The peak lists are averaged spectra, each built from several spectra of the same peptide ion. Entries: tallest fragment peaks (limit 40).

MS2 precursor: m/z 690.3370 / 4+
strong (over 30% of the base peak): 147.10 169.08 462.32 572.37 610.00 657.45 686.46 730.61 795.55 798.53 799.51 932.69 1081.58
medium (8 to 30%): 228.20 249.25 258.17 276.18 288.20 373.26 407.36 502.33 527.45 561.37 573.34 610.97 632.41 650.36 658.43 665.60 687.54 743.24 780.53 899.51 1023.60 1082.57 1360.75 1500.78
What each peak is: 147.10 = y(1) | 258.17 = y(2)-18 | 276.18 = y(2) | 407.36 = a(4) | 462.32 = y(3) | 561.37 = y(4) | 572.37 = b(5) | 573.34 = b(5) 13C | 610.00 = y(10)^2 | 632.41 = y(5) | 650.36 = b(12)^2 | 657.45 = a(6) | 730.61 = y(13)^2 | 780.53 = b(7)-18 | 795.55 = y(6) | 798.53 = b(7) | 799.51 = b(7) 13C | 932.69 = y(17)^2 | 1023.60 = b(10) | 1081.58 = y(9) | 1082.57 = y(9) 13C | 1360.75 = y(12)
What it could be:
- YDVGHLIPAGFEVAAHGNDYAVWEK (99%)
Bond coverage: 14 of 24
Residues the ladder does not order: Y1-H5, A9-G10, F11-E12, G17-D19

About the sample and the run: Sample organism: Zea mays. Fragmentation by HCD. MS2 resolution: low (0.5 m/z tolerance).